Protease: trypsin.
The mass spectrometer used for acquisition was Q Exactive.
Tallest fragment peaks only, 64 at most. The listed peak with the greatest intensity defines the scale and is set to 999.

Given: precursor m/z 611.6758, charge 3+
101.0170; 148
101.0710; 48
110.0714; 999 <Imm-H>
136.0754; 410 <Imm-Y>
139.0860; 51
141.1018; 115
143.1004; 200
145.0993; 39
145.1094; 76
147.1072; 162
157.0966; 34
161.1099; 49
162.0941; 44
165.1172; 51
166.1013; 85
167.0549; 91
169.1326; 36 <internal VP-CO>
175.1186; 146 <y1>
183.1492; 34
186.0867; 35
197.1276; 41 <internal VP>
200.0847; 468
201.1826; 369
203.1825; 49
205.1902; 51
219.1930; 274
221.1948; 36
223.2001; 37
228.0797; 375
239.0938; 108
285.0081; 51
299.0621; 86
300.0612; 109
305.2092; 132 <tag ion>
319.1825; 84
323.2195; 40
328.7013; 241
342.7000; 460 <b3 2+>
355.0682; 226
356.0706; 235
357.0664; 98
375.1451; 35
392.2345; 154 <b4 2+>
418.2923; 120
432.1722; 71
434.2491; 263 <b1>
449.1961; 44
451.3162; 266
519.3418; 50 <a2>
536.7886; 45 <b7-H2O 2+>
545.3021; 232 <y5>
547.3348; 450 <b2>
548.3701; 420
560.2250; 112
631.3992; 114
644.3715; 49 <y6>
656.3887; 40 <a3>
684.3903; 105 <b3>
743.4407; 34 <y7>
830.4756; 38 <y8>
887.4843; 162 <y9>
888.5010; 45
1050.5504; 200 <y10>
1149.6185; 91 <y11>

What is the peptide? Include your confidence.
#1 [iTRAQ8plex]-ELHVYGSVVPVSSR	99%